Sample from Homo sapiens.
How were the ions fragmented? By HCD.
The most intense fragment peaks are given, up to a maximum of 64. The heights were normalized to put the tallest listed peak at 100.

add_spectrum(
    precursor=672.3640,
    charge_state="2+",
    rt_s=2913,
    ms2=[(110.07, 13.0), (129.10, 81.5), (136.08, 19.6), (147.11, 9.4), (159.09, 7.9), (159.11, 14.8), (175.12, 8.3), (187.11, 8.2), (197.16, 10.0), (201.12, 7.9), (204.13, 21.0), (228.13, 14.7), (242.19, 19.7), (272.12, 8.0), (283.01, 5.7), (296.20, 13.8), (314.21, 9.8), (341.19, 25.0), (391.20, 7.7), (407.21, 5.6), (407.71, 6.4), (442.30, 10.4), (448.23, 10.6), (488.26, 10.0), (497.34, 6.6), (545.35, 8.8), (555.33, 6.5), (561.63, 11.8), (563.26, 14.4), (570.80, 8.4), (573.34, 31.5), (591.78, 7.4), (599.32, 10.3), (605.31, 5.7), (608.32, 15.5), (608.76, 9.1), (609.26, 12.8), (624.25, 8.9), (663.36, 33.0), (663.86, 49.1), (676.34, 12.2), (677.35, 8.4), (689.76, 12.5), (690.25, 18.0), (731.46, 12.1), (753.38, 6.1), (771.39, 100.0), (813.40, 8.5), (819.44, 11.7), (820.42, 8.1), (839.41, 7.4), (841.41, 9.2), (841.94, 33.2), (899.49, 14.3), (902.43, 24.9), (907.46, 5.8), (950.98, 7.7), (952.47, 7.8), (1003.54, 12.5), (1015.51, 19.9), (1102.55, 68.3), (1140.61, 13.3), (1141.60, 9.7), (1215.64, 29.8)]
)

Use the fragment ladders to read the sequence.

For the precursor at m/z 672.3640 in charge state 2+, the neutral mass is 1342.713 Da.

The y ions, taken from the C-terminus, build up from water plus a proton (19.018):
y1 147.11: +128.09 = K
y2 204.13: +57.02 = G
y3 341.19: +137.06 = H
y4 488.26: +147.07 = F
y6 771.39: +283.13 = perhaps P + W (order unknown)
y7 902.43: +131.04 = M
y8 1015.51: +113.08 = L/I
y9 1102.55: +87.04 = S
y10 1215.64: +113.09 = L/I
Difference between MH+ and the last y ion: 128.08 = K

Series: b; read from: N-terminus; start: a proton (1.007):
b2 242.19: +241.18 = perhaps K + L/I (order unknown)
b4 442.30: +200.11 = perhaps L/I + S, or T + V (order unknown)
b5 573.34: +131.04 = M
b? 1003.54: +430.20 = residues left unassigned
b? 1140.61: +137.07 = H
Gap between the last b ion and the whole peptide (MH+, less water): 185.10 = perhaps G + K (order unknown)

So far the sequence reads KLSLM{283.13}FHGK, with masses in place of the unread parts. Any L could be I.

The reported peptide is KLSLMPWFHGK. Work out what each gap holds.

The gap of 283.13 is PW, calculated 283.132.
The peptide's calculated mass is 1342.722 Da.

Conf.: 0.99
Assigned peaks:
* 110.07 = Imm-H
* 129.10 = y(1)-18
* 147.11 = y(1)
* 159.09 = Imm-W
* 187.11 = y(2)-17
* 201.12 = internal LS
* 204.13 = y(2)
* 242.19 = b(2)
* 296.20 = internal LSL-18
* 314.21 = internal LSL
* 341.19 = y(3)
* 442.30 = b(4)
* 488.26 = y(4)
* 545.35 = a(5)
* 555.33 = b(5)-18
* 570.80 = b(9)^2
* 573.34 = b(5)
* 599.32 = b(10)^2
* 608.32 = y(10)^2
* 663.36 = precursor-18^2
* 663.86 = precursor-17^2
* 771.39 = y(6)
* 902.43 = y(7)
* 1003.54 = b(8)
* 1015.51 = y(8)
* 1102.55 = y(9)
* 1140.61 = b(9)
* 1215.64 = y(10)